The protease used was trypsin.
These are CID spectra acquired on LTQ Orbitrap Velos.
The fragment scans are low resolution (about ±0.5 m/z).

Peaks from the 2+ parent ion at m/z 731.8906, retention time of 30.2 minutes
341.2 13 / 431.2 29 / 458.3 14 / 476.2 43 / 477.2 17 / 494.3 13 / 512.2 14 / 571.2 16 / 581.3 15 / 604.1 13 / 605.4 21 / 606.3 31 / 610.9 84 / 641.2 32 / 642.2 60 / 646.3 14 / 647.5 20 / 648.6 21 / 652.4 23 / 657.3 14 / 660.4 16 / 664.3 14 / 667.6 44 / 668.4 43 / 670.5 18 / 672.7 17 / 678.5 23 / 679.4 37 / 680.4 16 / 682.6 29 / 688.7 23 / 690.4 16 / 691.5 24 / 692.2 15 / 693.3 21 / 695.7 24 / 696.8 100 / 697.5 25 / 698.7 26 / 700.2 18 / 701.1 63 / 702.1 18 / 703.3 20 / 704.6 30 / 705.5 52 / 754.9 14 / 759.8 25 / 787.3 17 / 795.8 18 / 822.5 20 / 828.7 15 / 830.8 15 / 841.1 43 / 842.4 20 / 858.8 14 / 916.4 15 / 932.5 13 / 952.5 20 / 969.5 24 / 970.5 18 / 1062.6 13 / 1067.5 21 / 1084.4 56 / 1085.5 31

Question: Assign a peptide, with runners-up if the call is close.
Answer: ELK[Label:13C(6)15N(2)]DQLSEQTQK[Label:13C(6)15N(2)] (99%)

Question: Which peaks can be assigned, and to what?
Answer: 476.2 is b(4)-H2O or b(8)++ | 494.3 is b(4) | 512.2 is y(4) | 604.1 is b(5)-H2O | 605.4 is b(5)-NH3 | 610.9 is y(10)++ | 641.2 is y(5) | 667.6 is y(11)++ | 822.5 is b(7) | 841.1 is y(7) | 969.5 is y(8) | 970.5 is y(8) 13C | 1067.5 is y(9)-NH3 | 1084.4 is y(9) | 1085.5 is y(9) 13C

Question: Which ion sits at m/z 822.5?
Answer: m/z: 822.5 | Ion: b(7) | Description: the first 7 residues (ELKDQLS), charge 1+